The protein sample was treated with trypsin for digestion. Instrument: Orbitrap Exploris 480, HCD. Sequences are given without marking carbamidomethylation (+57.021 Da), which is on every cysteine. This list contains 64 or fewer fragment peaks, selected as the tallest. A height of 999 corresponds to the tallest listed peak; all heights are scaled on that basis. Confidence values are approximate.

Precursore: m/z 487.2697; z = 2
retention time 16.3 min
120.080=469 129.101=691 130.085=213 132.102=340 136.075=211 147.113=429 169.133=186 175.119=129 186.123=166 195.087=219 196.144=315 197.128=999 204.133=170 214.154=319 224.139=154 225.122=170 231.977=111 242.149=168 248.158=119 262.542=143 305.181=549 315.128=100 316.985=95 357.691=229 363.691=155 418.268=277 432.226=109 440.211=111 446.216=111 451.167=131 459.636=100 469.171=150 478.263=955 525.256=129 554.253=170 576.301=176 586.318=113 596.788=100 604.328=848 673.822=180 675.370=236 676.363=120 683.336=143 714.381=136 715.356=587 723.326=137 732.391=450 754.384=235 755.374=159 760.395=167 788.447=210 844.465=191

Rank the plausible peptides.
QLQGEIGTK, probability 99%

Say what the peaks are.
147.113 [y1], 248.158 [y2], 305.181 [y3], 418.268 [y4], 604.328 [y6], 732.391 [y7], 242.149 [b2], 129.101 [y1-H2O], 130.085 [y1-NH3], 586.318 [y6-H2O], 714.381 [y7-H2O], 715.356 [y7-NH3], 357.691 [y7-H2O++], 224.139 [b2-H2O], 225.122 [b2-NH3], 214.154 [a2], 478.263 [parent-H2O++], 315.128 [int QGE]

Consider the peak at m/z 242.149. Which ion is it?
m/z 242.149 is due to b2, that is, the first 2 residues (QL), charge 1+.

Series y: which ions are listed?
y1, y2, y3, y4, y6 and y7.

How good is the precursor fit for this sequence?
The m/z should be 487.2693 in theory, so the error is +0.9 ppm.

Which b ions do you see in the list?
b2.